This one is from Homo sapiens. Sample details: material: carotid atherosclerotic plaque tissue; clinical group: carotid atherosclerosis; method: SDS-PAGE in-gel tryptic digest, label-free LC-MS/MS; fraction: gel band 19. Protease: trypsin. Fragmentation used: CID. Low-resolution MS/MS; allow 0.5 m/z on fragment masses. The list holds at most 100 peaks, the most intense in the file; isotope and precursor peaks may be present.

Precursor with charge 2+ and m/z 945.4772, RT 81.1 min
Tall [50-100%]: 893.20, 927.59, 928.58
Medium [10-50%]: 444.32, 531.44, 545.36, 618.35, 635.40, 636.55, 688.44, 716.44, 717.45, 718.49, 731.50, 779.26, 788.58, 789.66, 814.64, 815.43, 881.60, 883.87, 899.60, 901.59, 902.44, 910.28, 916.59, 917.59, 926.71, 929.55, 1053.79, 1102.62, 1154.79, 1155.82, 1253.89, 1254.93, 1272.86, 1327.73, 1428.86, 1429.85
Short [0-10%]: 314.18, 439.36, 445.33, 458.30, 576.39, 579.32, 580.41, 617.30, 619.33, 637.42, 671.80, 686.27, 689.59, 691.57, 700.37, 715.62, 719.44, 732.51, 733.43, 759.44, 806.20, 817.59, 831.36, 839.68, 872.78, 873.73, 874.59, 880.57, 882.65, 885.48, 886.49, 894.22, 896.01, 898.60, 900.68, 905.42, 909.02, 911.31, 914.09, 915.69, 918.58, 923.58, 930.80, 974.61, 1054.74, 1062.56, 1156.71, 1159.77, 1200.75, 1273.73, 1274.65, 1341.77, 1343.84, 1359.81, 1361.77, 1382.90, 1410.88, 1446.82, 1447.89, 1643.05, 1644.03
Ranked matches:
1. MAAAAMAAAAGGGAGAARSLSR 90%
Modifications: none
Formula: C75H132N28O25S2
Calculated monoisotopic mass: 1888.9360 Da
Share of listed intensity explained: 13%
Bonds covered: 5 of 21
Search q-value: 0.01
Protein match: ADP-ribosylhydrolase ARH3 (ADPRS, Q9NX46)
Protein positions: 1-22
Observed mass: 1888.940 Da
Stretches of unproven order: M1-M6, G11-A14, G15-R18, S19-R22
What each peak is: 817.59 -> y(8) | 1272.86 -> y(15) | 1343.84 -> y(16) +A | 831.36 -> b(10) | 1428.86 -> b(18) | 444.32 -> y(4)-H2O | 618.35 -> y(5) or b(7) | 927.59 -> y(10)-H2O or b(12)-H2O | 1273.73 -> y(15) M+1 | 1429.85 -> b(18) M+1